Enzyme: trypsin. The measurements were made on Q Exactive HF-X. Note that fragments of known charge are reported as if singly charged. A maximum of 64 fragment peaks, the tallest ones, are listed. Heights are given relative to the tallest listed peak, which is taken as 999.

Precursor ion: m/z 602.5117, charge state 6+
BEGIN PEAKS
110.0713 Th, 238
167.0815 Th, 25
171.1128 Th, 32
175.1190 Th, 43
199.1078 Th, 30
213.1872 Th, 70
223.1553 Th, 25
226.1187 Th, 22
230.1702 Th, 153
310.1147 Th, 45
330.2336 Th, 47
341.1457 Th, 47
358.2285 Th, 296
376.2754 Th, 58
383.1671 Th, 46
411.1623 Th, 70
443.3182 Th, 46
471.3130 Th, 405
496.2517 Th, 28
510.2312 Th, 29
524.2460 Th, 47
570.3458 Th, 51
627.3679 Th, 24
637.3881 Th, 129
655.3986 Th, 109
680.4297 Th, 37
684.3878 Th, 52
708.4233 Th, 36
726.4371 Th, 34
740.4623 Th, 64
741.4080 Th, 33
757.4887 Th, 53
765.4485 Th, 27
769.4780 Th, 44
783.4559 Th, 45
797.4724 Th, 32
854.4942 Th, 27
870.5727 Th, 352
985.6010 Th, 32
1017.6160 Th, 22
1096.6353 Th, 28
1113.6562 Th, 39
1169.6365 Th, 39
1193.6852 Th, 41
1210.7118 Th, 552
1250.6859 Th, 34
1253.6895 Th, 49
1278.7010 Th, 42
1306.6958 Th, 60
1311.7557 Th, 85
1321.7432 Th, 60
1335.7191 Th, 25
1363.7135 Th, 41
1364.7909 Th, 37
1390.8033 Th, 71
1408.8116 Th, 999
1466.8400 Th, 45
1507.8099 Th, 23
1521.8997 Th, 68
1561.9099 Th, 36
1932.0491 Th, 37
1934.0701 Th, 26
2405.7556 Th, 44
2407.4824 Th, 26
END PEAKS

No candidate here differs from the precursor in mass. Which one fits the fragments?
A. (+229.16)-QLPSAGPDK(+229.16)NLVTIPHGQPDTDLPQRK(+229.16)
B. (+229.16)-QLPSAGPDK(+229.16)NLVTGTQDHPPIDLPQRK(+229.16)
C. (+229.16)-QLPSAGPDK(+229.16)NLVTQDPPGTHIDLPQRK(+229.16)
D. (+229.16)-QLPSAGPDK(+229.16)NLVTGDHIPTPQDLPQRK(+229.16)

D. Matched b and y ions: 11 for A, 11 for B, 11 for C and 16 for D.

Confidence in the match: 0.99
Fragment assignments: 1408.8116 = y10 | 1210.7118 = y8 | 471.3130 = b2 | 870.5727 = y5 | 358.2285 = b1 | 110.0713 = immonium H | 230.1702 = tag ion | 637.3881 = b4-H2O | 655.3986 = b4 | 1311.7557 = y9 | 1390.8033 = y10-H2O | 411.1623 = int(TGDH) | 1521.8997 = y11 | 740.4623 = y4-NH3 | 376.2754 = y1 | 757.4887 = y4 | 684.3878 = int(PDK(+229.16)N) | 570.3458 = int(PDK(+229.16)) | 341.1457 = int(PQD) | 330.2336 = a1 | 443.3182 = a2 | 1466.8400 = b10 | 310.1147 = int(GDH) | 783.4559 = b6 | 1193.6852 = y8-NH3 | 1113.6562 = y7 | 1932.0491 = y15 | 1561.9099 = b11-H2O | 708.4233 = b5-H2O | 726.4371 = b5 | 171.1128 = int(PT-CO) | 797.4724 = int(PDK(+229.16)NL) | 985.6010 = y6 | 199.1078 = int(PT) | 1096.6353 = y7-NH3 | 765.4485 = b6-H2O | 1934.0701 = b15-H2O | 627.3679 = int(GPDK(+229.16)) | 226.1187 = int(PQ)